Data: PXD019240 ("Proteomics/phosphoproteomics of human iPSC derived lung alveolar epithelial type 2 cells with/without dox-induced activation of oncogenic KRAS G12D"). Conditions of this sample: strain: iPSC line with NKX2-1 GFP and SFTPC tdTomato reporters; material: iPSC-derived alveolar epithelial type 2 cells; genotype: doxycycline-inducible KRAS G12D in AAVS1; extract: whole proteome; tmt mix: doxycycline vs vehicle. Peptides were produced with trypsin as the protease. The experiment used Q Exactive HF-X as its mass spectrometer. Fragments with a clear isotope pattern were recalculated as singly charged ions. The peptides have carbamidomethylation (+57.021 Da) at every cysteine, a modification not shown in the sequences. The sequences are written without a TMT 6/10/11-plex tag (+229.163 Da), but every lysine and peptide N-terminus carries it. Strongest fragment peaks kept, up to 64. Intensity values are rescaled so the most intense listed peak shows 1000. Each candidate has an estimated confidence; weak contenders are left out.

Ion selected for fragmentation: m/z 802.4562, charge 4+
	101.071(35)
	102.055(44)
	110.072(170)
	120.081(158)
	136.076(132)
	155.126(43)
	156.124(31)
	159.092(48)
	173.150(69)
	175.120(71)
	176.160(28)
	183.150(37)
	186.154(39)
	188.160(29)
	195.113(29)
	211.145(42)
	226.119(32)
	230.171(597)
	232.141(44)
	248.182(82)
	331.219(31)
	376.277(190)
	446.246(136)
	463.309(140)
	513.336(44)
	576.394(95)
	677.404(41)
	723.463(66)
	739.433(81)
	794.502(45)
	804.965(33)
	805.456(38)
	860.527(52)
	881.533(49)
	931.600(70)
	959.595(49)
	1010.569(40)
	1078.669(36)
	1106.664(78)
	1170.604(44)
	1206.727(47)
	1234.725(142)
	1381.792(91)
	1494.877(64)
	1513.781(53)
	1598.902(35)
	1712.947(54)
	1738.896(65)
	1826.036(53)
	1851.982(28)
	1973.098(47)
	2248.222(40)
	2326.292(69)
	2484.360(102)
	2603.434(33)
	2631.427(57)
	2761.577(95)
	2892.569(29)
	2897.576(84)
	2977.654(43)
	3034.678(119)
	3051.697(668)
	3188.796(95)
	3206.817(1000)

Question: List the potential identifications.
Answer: TDGKVFQFLNAKCESAFLSK [secure, 99%]

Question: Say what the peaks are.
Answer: {"imm Q": 101.071, "imm E": 102.055, "imm F": 120.081, "cleaved tag": 230.171, "b1": 331.219, "y1": 376.277, "b2": 446.246, "y2": 463.309, "y3": 576.394, "y4": 723.463, "b9-NH3 2+": 739.433, "y5": 794.502, "b10 2+": 804.965, "b4": 860.527, "y6": 881.533, "a5": 931.600, "b5": 959.595, "y7": 1010.569, "a6": 1078.669, "b6": 1106.664, "y8": 1170.604, "a7": 1206.727, "b7": 1234.725, "b8": 1381.792, "b9": 1494.877, "y10": 1598.902, "y11": 1712.947, "y12": 1826.036, "y13": 1973.098, "y15": 2248.222, "b14": 2326.292, "b16": 2484.360, "a17": 2603.434, "b17": 2631.427, "y18": 2761.577, "precursor": 3206.817}

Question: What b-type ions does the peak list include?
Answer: b1, b2, b4, b5, b6, b7, b8, b9, b10, b14, b16 and b17.

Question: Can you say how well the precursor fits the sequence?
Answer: Taking 802.4568 as the calculated m/z, the error equals -0.7 ppm.

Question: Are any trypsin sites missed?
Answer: Yes, 2: after K4 and K12.

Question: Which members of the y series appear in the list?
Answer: y1, y2, y3, y4, y5, y6, y7, y8, y10, y11, y12, y13, y15 and y18.